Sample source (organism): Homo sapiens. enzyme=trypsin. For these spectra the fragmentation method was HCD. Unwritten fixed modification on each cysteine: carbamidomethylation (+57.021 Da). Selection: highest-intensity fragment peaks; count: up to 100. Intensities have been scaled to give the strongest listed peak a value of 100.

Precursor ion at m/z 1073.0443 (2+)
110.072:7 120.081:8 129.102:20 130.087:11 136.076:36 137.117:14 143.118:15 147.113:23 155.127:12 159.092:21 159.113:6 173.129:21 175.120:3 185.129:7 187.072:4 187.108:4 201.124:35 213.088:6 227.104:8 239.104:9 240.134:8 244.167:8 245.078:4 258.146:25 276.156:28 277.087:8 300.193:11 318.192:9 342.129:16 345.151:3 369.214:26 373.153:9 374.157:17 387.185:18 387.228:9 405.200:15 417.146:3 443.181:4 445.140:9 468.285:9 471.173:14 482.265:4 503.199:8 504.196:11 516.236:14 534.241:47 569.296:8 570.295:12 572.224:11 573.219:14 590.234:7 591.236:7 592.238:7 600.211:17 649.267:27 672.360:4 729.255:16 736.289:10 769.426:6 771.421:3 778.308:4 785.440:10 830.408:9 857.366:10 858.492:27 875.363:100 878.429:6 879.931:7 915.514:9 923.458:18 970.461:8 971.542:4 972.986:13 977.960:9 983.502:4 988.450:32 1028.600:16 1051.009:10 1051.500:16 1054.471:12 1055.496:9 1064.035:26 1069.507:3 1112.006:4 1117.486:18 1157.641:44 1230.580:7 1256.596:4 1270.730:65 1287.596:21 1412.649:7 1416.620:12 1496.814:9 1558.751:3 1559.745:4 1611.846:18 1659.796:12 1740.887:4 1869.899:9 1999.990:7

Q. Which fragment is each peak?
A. 147.113: y1+ +K | 276.156: y2+ +E | 405.200: y3+ +E | 534.241: y4+ +E | 649.267: y5+ +D | 778.308: y6+ +E | 875.363: y7+ +P | 988.450: y8+ +L | 1117.486: y9+ +E | 1230.580: y10+ +L | 1287.596: y11+ +G | 972.986: y17++ | 201.124: b2+ +SL | 858.492: b8+ | 915.514: b9+ +G | 1028.600: b10+ +L | 1157.641: b11+ +E | 1270.730: b12+ +L | 1496.814: b14+ +PE | 1611.846: b15+ +D | 1740.887: b16+ +E | 129.102: y1-H2O+ | 130.087: y1-NH3+ | 258.146: y2-H2O+ | 387.185: y3-H2O+ | 173.129: a2+ | 1064.035: precursor-H2O++ | 159.113: int. SV-CO | 187.072: int. EG | 187.108: int. SV | 227.104: int. PE | 245.078: int. ED | 300.193: int. LSV | 342.129: int. PED | 471.173: int. PEDE | 600.211: int. PEDEE | 729.255: int. PEDEEE

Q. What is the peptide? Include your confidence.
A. SLLSVTKEGLELPEDEEEK
Posterior probability: 0.99
Close rivals: none in contention

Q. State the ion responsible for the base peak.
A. m/z 875.363: y7+, the last 7 residues (PEDEEEK), charge 1+.

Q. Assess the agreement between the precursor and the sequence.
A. Expected m/z 1073.0441; deviation +0.2 ppm.